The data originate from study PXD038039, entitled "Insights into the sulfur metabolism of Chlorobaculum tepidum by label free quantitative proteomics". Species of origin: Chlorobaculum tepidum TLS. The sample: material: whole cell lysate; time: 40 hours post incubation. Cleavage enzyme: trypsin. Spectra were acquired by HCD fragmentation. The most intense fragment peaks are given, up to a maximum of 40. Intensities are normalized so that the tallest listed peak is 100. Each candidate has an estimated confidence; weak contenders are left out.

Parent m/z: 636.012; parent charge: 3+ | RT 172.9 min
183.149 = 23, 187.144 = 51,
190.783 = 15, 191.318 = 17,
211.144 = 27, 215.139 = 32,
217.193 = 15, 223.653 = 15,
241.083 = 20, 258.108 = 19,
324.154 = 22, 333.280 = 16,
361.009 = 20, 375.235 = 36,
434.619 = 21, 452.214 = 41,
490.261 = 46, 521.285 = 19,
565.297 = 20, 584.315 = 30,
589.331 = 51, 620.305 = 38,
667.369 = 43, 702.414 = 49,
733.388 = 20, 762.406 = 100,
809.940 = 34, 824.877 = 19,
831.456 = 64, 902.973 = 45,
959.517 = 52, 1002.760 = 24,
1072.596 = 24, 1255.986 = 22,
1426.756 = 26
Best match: ITPAPPEQIQELVDSLR [0.99]
PTMs: none; Formula: C84H140N22O28; Cleavages seen: 10 of 16; Taxon: Chlorobaculum tepidum
Fragment annotation: {"762.406": "y13++", "831.456": "y7+", "959.517": "y8+", "589.331": "y5+", "187.144": "a2+", "702.414": "y6+", "490.261": "y4+", "452.214": "int(PPEQ)", "620.305": "int(PAPPEQ)", "375.235": "y3+", "215.139": "b2+", "1426.756": "y12+", "1072.596": "y9+", "324.154": "int(PPE)", "565.297": "int(PPEQI)", "258.108": "int(EQ)"}